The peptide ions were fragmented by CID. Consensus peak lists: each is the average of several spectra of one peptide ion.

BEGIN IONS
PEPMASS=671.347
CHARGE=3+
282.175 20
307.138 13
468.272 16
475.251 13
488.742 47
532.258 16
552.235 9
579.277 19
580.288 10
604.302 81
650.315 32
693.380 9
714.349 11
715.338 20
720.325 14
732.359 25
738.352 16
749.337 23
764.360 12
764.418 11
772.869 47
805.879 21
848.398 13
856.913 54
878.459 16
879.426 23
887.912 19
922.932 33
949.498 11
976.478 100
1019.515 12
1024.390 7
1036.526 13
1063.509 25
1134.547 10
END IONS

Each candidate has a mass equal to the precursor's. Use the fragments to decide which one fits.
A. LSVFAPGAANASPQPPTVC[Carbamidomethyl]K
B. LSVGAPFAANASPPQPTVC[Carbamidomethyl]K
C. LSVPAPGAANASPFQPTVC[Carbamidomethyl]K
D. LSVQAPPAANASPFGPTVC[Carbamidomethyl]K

The peptide is LSVPAPGAANASPFQPTVC[Carbamidomethyl]K (C). Looking at matched b and y ions, we get 3 for A, 4 for B, 17 for C and 8 for D.

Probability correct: 99%
Identified fragments: 307.138 is y2, 604.302 is y5, 732.359 is y6, 879.426 is y7, 976.478 is y8, 488.742 is y8 2+, 1063.509 is y9, 532.258 is y9 2+, 1134.547 is y10, 772.869 is y15 2+, 856.913 is y17 2+, 468.272 is b5, 693.380 is b8, 764.418 is b9, 878.459 is b10, 949.498 is b11, 1036.526 is b12, 714.349 is y6-H2O, 715.338 is y6-NH3, 764.360 is y15-NH3 2+, 848.398 is y17-NH3 2+, 282.175 is b3-H2O